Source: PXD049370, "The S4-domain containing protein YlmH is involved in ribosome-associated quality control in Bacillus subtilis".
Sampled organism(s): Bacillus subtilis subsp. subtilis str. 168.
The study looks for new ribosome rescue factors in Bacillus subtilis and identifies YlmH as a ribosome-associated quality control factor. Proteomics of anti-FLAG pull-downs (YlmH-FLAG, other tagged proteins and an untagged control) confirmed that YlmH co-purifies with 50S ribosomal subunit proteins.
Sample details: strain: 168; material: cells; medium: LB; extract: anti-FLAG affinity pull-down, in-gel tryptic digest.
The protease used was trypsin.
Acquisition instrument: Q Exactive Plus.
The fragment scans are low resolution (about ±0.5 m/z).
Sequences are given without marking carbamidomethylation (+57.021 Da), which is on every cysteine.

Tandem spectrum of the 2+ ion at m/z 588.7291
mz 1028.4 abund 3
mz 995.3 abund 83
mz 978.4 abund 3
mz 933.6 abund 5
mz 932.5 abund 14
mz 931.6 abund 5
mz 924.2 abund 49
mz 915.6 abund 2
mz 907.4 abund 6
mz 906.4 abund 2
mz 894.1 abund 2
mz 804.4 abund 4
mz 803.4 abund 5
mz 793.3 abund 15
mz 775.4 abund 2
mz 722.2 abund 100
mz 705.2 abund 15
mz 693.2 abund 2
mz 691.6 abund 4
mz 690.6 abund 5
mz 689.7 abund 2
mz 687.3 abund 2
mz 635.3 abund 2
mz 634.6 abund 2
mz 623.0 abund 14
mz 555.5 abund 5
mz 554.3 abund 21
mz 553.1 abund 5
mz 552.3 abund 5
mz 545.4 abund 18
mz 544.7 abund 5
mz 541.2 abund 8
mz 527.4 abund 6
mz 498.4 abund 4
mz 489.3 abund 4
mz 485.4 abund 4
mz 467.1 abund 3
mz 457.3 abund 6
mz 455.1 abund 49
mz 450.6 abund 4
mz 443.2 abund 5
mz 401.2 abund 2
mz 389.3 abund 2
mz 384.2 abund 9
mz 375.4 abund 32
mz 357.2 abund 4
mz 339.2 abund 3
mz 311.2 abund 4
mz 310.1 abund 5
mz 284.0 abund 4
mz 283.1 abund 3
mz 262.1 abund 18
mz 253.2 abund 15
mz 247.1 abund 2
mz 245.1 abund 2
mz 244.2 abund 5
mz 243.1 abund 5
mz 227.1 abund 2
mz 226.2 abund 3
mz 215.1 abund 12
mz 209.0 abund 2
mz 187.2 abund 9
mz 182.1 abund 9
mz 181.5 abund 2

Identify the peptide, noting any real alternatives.
DNDDYVAMAY 99%

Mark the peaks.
{"y(1)+": 182.1, "y(2)+": 253.2, "y(3)+": 384.2, "y(4)+": 455.1, "y(5)+": 554.3, "b(5)+": 623.0, "b(6)+": 722.2, "b(7)+": 793.3, "b(8)+": 924.2, "b(9)+": 995.3, "b(4)-NH3+": 443.2, "b(6)-NH3+": 705.2, "b(8)-H2O+": 906.4, "b(8)-NH3+": 907.4, "b(9)-NH3+": 978.4}

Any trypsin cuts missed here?
No.

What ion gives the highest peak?
Peak at m/z 722.2, assigned b(6)+: the first 6 residues (DNDDYV), charge 1+.

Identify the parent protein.
Methyl-accepting chemotaxis protein McpC (mcpC, P54576), residues 99 to 108.